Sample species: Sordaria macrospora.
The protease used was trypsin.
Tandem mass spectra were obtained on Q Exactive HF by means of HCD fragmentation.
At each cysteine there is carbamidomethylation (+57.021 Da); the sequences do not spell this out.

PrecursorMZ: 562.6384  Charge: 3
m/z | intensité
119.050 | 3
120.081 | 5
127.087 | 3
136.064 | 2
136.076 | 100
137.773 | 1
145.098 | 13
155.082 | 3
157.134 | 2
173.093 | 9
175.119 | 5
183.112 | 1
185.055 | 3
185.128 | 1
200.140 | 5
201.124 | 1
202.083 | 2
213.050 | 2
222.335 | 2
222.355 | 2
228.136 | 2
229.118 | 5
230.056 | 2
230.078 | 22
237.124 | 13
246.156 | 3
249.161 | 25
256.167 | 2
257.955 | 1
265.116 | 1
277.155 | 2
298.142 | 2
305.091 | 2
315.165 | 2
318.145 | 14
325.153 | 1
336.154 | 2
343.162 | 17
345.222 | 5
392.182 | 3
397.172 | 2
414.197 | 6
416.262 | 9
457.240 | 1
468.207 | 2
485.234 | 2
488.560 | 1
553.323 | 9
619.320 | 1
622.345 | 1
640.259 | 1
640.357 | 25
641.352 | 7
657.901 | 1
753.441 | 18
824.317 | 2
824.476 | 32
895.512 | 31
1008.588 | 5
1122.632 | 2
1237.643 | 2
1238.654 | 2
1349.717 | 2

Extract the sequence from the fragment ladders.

With a charge of 3+, the precursor at m/z 562.6384 amounts to 1684.893 Da as a neutral molecule.

The y ions, taken from the C-terminus, build up from water plus a proton (19.018):
y1 175.119: +156.101 = R
y2 246.156: +71.037 = A
y3 345.222: +99.066 = V
y4 416.262: +71.040 = A
y5 553.323: +137.061 = H
y6 640.357: +87.034 = S
y7 753.441: +113.084 = L/I
y8 824.476: +71.035 = A
y9 895.512: +71.036 = A
y10 1008.588: +113.076 = L/I
y11 1122.632: +114.044 = N
y12 1237.643: +115.011 = D
Beyond the last y ion, up to the whole peptide (MH+): 448.26 = an unassigned stretch

Reading from the N-terminal end, the b series starts at a proton (1.007):
b2 173.093: +172.086 = a gap consistent with A + T
b3 336.154: +163.061 = Y

From b 336.154, y 1237.643 and the neutral mass: 113.11 = L/I

Putting the steps together: [172.086]YLDNLAALSHAVAR. This is not a full sequence. Each L may be isoleucine.

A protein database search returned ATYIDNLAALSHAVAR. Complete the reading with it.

Gap 172.086 -> AT (172.085)
Its calculated mass is 1684.890 Da, and the precursor gives 1684.893.

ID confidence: high, 99%
Peak labels:
136.08	immonium Y
145.10	a2
155.08	b2-H2O
157.13	int. LA-CO
173.09	b2
175.12	y1
183.11	int. LS-H2O
185.13	int. LA
200.14	int. NL-CO
201.12	int. LS
202.08	int. DN-CO
228.14	int. NL
229.12	int. ID
230.08	int. DN
237.12	int. TY-CO
246.16	y2
249.16	int. YI-CO
256.17	int. LAA
265.12	int. TY
277.16	int. YI
318.15	b3-H2O
336.15	b3
343.16	int. IDN
345.22	y3
392.18	int. YID
414.20	int. DNLA
416.26	y4
553.32	y5
622.35	y6-H2O
640.36	y6
753.44	y7
824.48	y8
895.51	y9
1008.59	y10
1122.63	y11
1237.64	y12
1238.65	y12 isotope